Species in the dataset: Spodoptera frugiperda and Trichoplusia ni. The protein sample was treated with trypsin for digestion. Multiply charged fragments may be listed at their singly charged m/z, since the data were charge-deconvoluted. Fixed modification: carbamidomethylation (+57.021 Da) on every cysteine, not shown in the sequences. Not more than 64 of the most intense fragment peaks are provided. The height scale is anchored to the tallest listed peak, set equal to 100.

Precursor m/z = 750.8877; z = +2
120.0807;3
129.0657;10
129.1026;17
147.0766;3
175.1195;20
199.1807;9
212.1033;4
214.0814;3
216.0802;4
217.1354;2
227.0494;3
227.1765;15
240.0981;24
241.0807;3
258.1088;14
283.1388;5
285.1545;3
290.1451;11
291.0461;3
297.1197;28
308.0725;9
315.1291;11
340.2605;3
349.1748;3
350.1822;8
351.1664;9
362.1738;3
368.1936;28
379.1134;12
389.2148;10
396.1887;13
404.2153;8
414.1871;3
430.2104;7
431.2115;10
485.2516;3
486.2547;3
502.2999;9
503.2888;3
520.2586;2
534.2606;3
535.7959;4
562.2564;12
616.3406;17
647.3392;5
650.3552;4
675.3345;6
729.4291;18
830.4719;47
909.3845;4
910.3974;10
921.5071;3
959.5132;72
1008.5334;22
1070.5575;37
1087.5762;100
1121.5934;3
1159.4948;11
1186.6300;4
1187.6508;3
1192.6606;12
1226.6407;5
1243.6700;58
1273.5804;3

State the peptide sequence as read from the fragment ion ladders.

The precursor at m/z 750.8877, charge 2+, has a neutral mass of 1499.761 Da.

Series: y; read from: C-terminus; start: water plus a proton (19.018):
y1 175.1195: +156.1017 = R
y2 290.1451: +115.0256 = D
y3 389.2148: +99.0697 = V
y4 502.2999: +113.0851 = L/I
y5 616.3406: +114.0407 = N
y6 729.4291: +113.0885 = L/I
y7 830.4719: +101.0428 = T
y8 959.5132: +129.0413 = E
y9 1087.5762: +128.0630 = Q
y10 1186.6300: +99.0538 = V
y11 1243.6700: +57.0400 = G
Remainder from the last y ion to MH+: 257.10 = maybe A + W, or C(+57.02) + P, or E + Q; order not shown

b series, read from the N-terminus, beginning at a proton (1.007):
b2 258.1088: +257.1015 = maybe A + W, or C(+57.02) + P, or E + Q; order not shown
b3 315.1291: +57.0203 = G

From these steps alone: [257.1015]GVQETLNLVDR. Any L could be I.

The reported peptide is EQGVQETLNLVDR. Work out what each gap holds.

257.1015: EQ, 257.101 by calculation
Peptide mass: 1499.758 Da (calculated).

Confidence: secure
Labelled peaks:
175.12	y1
240.10	b2-H2O
241.08	b2-NH3
258.11	b2
285.15	int(QGV)
290.15	y2
297.12	b3-H2O
315.13	b3
389.21	y3
396.19	b4-H2O
502.30	y4
616.34	y5
729.43	y6
830.47	y7
959.51	y8
1070.56	y9-NH3
1087.58	y9
1186.63	y10
1226.64	y11-NH3
1243.67	y11